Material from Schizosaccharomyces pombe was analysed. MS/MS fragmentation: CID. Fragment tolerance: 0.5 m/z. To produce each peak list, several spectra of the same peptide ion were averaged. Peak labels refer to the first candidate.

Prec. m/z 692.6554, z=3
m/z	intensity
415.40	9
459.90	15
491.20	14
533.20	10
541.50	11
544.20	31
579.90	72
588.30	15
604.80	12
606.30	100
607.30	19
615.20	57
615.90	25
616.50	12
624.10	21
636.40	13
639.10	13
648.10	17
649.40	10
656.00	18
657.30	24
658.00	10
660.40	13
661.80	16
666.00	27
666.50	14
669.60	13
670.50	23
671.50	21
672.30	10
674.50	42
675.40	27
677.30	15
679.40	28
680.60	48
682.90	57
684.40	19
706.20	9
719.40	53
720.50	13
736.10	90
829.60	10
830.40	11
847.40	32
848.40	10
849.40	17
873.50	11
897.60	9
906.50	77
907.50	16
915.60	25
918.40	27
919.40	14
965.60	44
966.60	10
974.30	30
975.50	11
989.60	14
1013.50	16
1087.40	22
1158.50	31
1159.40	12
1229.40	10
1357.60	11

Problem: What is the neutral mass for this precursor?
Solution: Take the m/z, subtract 1.00728, multiply what remains by 3, and you get 2074.944 Da.

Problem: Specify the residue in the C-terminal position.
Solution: Lysine, written K.

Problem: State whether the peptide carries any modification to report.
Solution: No reportable modification.

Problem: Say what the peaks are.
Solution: 491.20 [y4], 606.30 [y5], 719.40 [y6], 847.40 [y7], 918.40 [y8], 459.90 [y8^2], 989.60 [y9], 666.50 [y12^2], 915.60 [y17^2], 533.20 [b5], 974.30 [b9], 1087.40 [b10], 544.20 [b10^2], 1158.50 [b11], 579.90 [b11^2], 615.20 [b12^2], 1357.60 [b13], 679.40 [b13^2], 736.10 [b14^2], 965.60 [b18^2], 670.50 [b13-H2O^2], 607.30 [y5 M+1], 720.50 [y6 M+1], 848.40 [y7 M+1], 919.40 [y8 M+1], 1159.40 [b11 M+1]

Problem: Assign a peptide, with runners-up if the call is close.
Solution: FVNGDDPNDLAAQIDENTK
How sure: 0.99

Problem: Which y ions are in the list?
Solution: y4, y5, y6, y7, y8, y9, y12 and y17.

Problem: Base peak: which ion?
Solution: The ion at m/z 606.30 is y5, corresponding to the last 5 residues (DENTK), charge 1+.